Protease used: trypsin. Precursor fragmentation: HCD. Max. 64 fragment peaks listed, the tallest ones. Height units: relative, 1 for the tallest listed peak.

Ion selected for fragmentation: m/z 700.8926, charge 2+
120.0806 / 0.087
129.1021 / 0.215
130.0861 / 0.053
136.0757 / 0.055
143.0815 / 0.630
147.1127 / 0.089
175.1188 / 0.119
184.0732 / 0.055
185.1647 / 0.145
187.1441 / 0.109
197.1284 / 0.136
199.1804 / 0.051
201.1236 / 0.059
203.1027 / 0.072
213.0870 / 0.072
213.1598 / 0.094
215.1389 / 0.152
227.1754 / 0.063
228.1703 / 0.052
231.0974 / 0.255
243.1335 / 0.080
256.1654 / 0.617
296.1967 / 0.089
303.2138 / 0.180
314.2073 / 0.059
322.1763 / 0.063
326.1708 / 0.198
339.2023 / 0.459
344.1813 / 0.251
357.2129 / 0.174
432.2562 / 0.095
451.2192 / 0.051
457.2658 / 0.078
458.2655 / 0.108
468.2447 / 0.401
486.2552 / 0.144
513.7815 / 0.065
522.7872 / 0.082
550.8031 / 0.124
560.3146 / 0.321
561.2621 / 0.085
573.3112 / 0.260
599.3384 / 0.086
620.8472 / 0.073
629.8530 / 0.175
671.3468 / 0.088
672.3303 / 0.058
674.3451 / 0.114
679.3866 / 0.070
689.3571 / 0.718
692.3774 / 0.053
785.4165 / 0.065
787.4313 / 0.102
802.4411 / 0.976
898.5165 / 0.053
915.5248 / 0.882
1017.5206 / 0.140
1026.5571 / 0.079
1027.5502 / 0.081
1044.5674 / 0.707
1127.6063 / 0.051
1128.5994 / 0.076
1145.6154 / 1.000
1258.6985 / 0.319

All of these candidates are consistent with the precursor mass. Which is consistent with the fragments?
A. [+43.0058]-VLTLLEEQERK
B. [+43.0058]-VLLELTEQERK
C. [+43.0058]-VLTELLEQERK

Candidate C: [+43.0058]-VLTELLEQERK. The matched b and y ions number 14 for A, 11 for B and 19 for C.

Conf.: 99%
Matched peaks: 147.1127 = y_1 | 303.2138 = y_2 | 432.2562 = y_3 | 560.3146 = y_4 | 689.3571 = y_5 | 802.4411 = y_6 | 915.5248 = y_7 | 458.2655 = y_7 2+ | 1044.5674 = y_8 | 522.7872 = y_8 2+ | 1145.6154 = y_9 | 573.3112 = y_9 2+ | 1258.6985 = y_10 | 629.8530 = y_10 2+ | 143.0815 = b_1 | 256.1654 = b_2 | 357.2129 = b_3 | 486.2552 = b_4 | 599.3384 = b_5 | 129.1021 = y_1-H2O | 130.0861 = y_1-NH3 | 671.3468 = y_5-H2O | 672.3303 = y_5-NH3 | 785.4165 = y_6-NH3 | 1026.5571 = y_8-H2O | 1027.5502 = y_8-NH3 | 513.7815 = y_8-H2O 2+ | 1127.6063 = y_9-H2O | 620.8472 = y_10-H2O 2+ | 339.2023 = b_3-H2O | 468.2447 = b_4-H2O | 228.1703 = a_2 | 692.3774 = parent-NH3 2+ | 187.1441 = int. LT-CO | 197.1284 = int. LT-H2O | 199.1804 = int. LL-CO | 203.1027 = int. TE-CO | 213.0870 = int. TE-H2O | 215.1389 = int. LT | 227.1754 = int. LL | 231.0974 = int. TE | 243.1335 = int. EL | 326.1708 = int. LTE-H2O | 344.1813 = int. LTE | 457.2658 = int. LTEL